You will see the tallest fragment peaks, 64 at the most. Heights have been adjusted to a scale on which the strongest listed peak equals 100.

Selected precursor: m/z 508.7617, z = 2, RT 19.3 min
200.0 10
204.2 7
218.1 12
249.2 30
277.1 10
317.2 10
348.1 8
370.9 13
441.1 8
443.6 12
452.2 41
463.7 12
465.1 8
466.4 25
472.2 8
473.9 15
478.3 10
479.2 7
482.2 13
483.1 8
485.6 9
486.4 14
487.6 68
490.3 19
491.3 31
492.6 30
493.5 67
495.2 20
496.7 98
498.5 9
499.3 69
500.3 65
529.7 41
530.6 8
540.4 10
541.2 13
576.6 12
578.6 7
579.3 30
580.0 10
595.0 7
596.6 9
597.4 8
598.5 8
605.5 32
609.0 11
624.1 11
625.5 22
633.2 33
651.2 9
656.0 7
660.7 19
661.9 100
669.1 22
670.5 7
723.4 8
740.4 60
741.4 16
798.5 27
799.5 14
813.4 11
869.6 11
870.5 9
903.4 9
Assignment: LYDNH(+57.02)LGK
Conf.: 70%
Neutral mass: 1015.509 Da
Explained peaks:
y2: 204.2
y3: 317.2
y5: 625.5
y6: 740.4
y6^2+: 370.9
y7: 903.4
y7^2+: 452.2
b2: 277.1
b6: 813.4
y6-NH3: 723.4
a2: 249.2
parent-H2O^2+: 499.3
y6 iso1: 741.4

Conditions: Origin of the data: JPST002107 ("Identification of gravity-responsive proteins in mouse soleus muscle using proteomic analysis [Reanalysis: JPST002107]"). Derived from Mus musculus. Proteolysis was carried out with trypsin. The instrument was LTQ Orbitrap Elite, and the fragmentation method was CID. MS2 resolution: low (0.5 m/z tolerance).